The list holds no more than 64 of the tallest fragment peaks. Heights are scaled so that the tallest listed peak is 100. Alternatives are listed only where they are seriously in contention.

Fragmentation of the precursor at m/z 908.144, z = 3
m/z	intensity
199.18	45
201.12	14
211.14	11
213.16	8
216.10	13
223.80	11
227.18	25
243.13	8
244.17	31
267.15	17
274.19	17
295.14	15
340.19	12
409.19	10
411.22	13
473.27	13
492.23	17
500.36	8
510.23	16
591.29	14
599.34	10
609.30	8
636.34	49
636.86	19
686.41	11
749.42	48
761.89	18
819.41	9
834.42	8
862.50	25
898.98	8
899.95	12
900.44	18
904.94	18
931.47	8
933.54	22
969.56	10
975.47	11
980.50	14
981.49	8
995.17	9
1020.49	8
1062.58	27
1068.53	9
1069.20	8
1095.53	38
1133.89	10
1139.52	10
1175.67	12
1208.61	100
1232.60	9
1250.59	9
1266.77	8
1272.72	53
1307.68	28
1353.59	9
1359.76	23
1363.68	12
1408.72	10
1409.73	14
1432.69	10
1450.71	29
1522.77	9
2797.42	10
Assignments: y(2) +PK at 244.17, y(4) +TQ at 473.27, y(5) +Y at 636.34, y(6) +I at 749.42, y(7) +L at 862.50, y(8) +A at 933.54, y(9) +E at 1062.58, y(10) +L at 1175.67, y(11) +P at 1272.72, y(11)²⁺ at 636.86, y(12) +S at 1359.76, b(5) at 599.34, b(9) at 1020.49, b(11) +ET at 1250.59, b(12) +L at 1363.68, b(13) +S at 1450.71, b(13)-H2O at 1432.69, int. PLE at 340.19, int. PLEA at 411.22
Top hit: LKEEVYGNSETLSPLEALIYTQPK
ID confidence: 98%
Could also be: none found
Explained intensity: 38%
Backbone bonds with an ion: 13 of 23
Protein: Nucleoporin Nup188 (Nup188, A0A0B4K859)
Location: 824-847
Species: Drosophila melanogaster
Looks chimeric with: FFNTVLDDC[+125.0477]HLIVR (2+), giving y(2) at 274.19, b(2) at 295.14, b(3) at 409.19, y(4) at 500.36, b(4) at 510.23, b(5) at 609.30, y(7) at 980.50, y(8) at 1095.53, y(9) at 1208.61, y(10) at 1307.68, y(11) at 1408.72, y(12) at 1522.77

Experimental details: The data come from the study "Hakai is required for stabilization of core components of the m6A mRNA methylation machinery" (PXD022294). The sample was sourced from Drosophila melanogaster. Recorded for this sample: strain: S2R+; material: cells; genotype: control knockdown (lacZ dsRNA). The protease used was trypsin. Mass spectrometer: Q Exactive Plus. Fragmentation method: HCD.